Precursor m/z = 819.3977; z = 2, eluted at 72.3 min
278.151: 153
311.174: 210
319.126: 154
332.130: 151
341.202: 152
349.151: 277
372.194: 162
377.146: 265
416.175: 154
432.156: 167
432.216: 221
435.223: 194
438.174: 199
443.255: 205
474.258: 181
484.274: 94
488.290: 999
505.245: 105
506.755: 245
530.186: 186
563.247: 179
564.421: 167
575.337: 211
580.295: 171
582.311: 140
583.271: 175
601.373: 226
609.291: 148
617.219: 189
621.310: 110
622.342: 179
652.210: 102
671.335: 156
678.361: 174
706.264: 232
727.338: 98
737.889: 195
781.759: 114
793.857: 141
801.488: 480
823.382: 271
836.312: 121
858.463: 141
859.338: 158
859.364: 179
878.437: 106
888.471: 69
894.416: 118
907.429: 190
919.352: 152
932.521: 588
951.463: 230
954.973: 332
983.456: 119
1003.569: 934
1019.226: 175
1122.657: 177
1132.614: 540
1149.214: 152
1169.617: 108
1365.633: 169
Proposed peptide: DGGFEEAMSLLPIMK
How sure: 0.99
Mods: none
Elemental formula: C72H116N16O23S2
Calculated monoisotopic mass: 1636.7841 Da
Error: -2.0 ppm
Explained intensity: 38%
Cleavages seen: 8 of 14
Observed mass: 1636.781 Da
Residues the ladder does not order: D1-F4, S9-L10, P12-I13, M14-K15
Ions assigned:
- 278.151: y2
- 332.130: internal EAM
- 349.151: a4
- 377.146: b4
- 488.290: y4
- 601.373: y5
- 617.219: b6-H2O
- 706.264: b7
- 801.488: y7
- 932.521: y8
- 1003.569: y9
- 1132.614: y10

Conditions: The sample derives from Arabidopsis thaliana. Recorded for this sample: extract: IgG bead affinity purification, in-gel tryptic digest. Protease used: trypsin. Data were collected on maXis.